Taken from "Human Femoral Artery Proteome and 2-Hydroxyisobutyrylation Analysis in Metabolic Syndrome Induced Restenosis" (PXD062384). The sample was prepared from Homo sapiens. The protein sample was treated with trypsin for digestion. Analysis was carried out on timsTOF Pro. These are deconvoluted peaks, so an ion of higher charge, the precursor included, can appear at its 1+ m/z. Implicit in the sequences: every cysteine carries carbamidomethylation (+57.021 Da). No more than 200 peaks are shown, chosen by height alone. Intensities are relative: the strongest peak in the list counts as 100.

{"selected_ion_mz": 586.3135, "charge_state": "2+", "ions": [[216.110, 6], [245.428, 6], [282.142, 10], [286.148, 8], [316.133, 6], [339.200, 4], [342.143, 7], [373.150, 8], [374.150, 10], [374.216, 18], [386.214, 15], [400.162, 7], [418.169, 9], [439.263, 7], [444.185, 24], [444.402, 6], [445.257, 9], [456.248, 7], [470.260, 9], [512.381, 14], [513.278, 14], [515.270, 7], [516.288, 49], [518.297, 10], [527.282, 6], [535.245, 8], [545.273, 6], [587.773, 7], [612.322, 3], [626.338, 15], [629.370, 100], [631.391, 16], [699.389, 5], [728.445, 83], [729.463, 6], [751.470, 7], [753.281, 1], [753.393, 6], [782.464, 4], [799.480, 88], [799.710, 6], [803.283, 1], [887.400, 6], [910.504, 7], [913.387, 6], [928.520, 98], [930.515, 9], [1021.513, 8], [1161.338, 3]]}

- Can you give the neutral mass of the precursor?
  The value is 1170.612 Da, the product of (m/z − 1.00728) and 2.

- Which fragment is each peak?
  a2 216.110
y2-NH3 286.148
b3 373.150
y3 374.216
b4 444.185
y4 445.257
y9-NH3++ 456.248
y5 516.288
y6 629.370
y7 728.445
y8-NH3 782.464
y8 799.480
y9-H2O 910.504
y9 928.520

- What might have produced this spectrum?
  GWEAVLAAAQR
Match confidence: very strong

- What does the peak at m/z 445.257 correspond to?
  You are looking at y4 at m/z 445.257, which corresponds to the last 4 residues (AAQR), charge 1+.